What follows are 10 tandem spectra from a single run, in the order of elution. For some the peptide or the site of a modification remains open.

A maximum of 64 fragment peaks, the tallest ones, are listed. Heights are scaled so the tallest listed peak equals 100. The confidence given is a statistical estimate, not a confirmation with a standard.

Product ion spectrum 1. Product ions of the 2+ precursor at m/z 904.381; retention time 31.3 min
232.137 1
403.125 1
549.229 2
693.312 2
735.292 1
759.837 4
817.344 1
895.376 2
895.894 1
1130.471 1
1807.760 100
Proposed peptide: SSDMKEGGSFSSGFGN(deam)GR
Posterior probability: 0.80
Ion assignments:
y15^2 759.837
parent-H2O^2 895.376
b5 549.229
y2 232.137
b4-H2O 403.125
y16^2 817.344
y12 1130.471
b7 735.292

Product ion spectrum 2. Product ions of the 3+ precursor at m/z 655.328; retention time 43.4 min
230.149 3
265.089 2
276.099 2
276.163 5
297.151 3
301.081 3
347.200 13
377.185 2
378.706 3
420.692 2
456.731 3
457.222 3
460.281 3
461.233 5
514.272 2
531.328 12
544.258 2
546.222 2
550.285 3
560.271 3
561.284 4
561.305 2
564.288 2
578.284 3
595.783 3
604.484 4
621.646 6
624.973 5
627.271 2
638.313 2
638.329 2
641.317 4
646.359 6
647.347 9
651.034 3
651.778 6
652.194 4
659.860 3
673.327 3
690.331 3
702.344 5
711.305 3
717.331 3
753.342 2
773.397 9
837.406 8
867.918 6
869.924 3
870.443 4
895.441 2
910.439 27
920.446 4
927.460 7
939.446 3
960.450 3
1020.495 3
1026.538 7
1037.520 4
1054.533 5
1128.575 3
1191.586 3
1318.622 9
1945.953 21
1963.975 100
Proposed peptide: no peptide assigned

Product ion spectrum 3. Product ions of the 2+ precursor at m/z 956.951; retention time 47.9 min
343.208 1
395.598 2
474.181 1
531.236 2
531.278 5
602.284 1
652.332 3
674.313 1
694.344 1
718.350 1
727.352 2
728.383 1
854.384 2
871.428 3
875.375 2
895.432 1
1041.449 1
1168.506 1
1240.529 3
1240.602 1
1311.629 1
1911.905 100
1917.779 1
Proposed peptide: KADTDAAAQ(deam)FGAAYPMGAR
Posterior probability: 0.75
Ion assignments:
y5 531.278
b6 602.284
y12 1240.602
y6 694.344
y13 1311.629

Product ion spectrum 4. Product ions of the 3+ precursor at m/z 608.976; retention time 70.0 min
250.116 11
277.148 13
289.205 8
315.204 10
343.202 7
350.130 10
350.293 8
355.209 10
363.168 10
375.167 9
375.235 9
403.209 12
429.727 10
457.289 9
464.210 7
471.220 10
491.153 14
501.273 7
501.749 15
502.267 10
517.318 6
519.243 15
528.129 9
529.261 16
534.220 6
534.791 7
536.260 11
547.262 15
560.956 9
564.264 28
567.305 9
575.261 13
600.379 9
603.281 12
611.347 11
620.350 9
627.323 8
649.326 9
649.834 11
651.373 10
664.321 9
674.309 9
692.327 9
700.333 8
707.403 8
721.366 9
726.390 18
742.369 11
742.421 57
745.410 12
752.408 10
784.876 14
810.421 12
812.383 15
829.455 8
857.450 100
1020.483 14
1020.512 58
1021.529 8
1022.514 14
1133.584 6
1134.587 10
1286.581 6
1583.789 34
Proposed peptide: AGITGEYIYDAT(-h2o)NVSLR
Posterior probability: 0.80
Ion assignments:
y8 857.450
y9 1020.512
y7 742.421
y14 1583.789
b6 529.261
y9-H2O^2 501.749
a4 315.204
b7 692.327
b7-H2O 674.309
y10^2 567.305
y3 375.235
b4 343.202
y10 1133.584

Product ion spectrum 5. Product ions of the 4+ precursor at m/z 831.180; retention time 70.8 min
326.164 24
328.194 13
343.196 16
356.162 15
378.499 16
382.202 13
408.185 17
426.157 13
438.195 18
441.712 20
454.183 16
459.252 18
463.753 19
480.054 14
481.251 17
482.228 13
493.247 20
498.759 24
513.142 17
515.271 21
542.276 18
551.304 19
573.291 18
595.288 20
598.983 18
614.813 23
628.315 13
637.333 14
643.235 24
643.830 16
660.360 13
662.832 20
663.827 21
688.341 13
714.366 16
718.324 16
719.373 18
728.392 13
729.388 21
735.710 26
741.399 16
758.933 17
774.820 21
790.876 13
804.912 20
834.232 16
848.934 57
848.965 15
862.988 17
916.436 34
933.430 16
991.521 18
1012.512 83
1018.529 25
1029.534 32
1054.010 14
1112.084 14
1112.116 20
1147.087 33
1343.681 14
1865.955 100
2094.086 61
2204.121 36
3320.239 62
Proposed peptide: no reliable match

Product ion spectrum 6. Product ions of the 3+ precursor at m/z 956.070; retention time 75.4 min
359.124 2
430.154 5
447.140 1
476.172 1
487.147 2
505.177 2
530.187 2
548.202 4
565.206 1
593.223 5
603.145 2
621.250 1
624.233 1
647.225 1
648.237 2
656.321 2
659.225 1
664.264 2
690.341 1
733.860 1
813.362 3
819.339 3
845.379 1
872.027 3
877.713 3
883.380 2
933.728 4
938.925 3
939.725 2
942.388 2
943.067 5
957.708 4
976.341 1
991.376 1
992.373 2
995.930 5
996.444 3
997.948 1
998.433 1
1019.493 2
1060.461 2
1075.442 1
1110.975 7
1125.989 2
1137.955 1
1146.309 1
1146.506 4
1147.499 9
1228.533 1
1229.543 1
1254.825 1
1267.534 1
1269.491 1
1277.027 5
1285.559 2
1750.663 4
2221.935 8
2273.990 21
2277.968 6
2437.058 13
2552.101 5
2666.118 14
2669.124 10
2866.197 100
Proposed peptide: AENDYAT(-h2o)EDFMMWYVAEQREEEK
Posterior probability: 0.85
Mods: dehydration on T7; Formula: C125H176N30O44S2
Ion assignments:
parent 2866.197
y18 2273.990
y21 2666.118
y19 2437.058
b5 593.223
y15^2 995.930
b4 430.154
y20 2552.101
y16^2 1060.461
b6 664.264
internal END 359.124
y11^2 733.860
b6-NH3 647.225
b11 1269.491
y5 690.341
y20-H2O^2 1267.534
b9 991.376

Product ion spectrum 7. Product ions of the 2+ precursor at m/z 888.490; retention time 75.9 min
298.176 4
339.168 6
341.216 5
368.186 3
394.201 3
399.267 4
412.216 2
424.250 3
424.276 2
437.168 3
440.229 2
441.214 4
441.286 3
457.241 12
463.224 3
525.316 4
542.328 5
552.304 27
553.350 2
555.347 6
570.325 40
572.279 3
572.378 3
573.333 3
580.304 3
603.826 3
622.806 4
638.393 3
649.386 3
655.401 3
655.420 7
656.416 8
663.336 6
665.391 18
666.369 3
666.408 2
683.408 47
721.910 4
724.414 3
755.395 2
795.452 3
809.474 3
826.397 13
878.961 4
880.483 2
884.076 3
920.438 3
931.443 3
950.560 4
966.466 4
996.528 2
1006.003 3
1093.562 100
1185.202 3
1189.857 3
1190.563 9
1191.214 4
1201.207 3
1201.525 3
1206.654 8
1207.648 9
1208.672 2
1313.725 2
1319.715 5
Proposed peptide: TQGGLIIPGIYSLSNSR
Posterior probability: 0.90
Mods: none; Formula: C78H130N22O25
Ion assignments:
y10 1093.562
b7 683.408
b6 570.325
b6-H2O 552.304
b7-H2O 665.391
y7 826.397
b5 457.241
y11 13C 1207.648
y11 1206.654
y6 663.336
a6 542.328
y12 1319.715
internal GGLI 341.216
b10 950.560
b7-NH3 666.369
y11^2 603.826
y4 463.224
y9 996.528
b13 1313.725

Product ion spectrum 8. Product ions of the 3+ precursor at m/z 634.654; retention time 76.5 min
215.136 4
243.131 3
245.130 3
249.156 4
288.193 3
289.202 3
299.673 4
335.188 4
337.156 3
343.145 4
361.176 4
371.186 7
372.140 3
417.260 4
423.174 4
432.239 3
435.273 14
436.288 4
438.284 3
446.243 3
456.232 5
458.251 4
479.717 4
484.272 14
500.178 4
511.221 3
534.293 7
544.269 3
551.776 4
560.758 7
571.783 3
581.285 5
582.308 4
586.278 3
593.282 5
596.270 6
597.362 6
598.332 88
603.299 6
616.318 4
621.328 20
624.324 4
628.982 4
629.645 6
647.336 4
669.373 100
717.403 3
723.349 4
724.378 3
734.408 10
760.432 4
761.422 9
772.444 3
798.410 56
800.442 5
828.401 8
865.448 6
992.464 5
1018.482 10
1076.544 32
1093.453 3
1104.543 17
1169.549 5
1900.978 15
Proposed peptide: SKEIYLMN(-nh3)AAEAYFLR
Posterior probability: 0.40
Ion assignments:
y5 669.373
y4 598.332
y6 798.410
a10 1076.544
b5 621.328
b10 1104.543
y3 435.273
b6 734.408
internal KEIY 534.293
b7 865.448
y4^2 299.673
parent-NH3^3 628.982
y5^2 335.188
y3-H2O 417.260
internal LM 245.130
internal EAYF 511.221
b10-NH3^2 544.269

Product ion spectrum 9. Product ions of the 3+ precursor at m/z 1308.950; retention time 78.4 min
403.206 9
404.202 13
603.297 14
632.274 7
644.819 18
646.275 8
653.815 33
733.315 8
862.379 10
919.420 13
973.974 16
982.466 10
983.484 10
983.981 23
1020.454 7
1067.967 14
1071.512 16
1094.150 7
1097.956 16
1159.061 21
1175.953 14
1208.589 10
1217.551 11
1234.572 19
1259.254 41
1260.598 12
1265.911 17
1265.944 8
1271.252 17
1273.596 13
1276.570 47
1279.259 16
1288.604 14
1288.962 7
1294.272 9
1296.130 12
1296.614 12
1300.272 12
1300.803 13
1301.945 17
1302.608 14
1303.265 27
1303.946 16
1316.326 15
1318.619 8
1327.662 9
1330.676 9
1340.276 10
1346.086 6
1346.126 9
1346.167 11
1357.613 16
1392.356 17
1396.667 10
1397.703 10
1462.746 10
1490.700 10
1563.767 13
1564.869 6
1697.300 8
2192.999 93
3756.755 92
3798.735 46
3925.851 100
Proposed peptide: GNSSVSNSQPLYVIDGIPM(ox)LN(deam)SGSGQPNDTFGSLAGGNR
Posterior probability: 0.15
Other candidates: GNSSVSNSQPLYVIDGIPM(ox)LNSGSGQPNDTFGSLAGGNR picked at isotope +1, 0.10
Ion assignments (top candidate):
parent-NH3^3 1303.265
b12 1234.572
b11 1071.512
y13-NH3 1288.604
y26^2 1296.614
b12-NH3 1217.551
y15 1490.700
y12 1208.589
y4 403.206
y27^2 1346.126
y33^2 1697.300
b7 646.275
b8 733.315

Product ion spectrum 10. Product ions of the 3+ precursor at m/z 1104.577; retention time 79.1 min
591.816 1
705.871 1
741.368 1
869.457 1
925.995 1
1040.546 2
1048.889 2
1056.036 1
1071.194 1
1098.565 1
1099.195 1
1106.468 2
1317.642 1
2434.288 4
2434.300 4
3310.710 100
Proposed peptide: VAGVTESSFQLIDNINVGGQ(deam)VKDVVYQFQR
Posterior probability: 0.45
Other candidates: VAGVTESSFQLIDNIN(deam)VGGQVKDVVYQFQR, 0.15
These differ only in where the modification sits.
Ion assignments (top candidate):
y21 2434.288
y18^2 1040.546
y5 741.368
y9^2 591.816
y16^2 925.995
y11^2 705.871
parent-H2O^3 1098.565
y15^2 869.457

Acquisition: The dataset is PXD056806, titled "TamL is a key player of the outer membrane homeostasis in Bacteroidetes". Origin (species): Flavobacterium johnsoniae. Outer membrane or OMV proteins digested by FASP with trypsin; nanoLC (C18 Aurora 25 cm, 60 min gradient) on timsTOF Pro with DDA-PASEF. Recorded for this sample: medium: CYE medium. The sample was digested using trypsin. Tandem mass spectra were obtained on timsTOF Pro.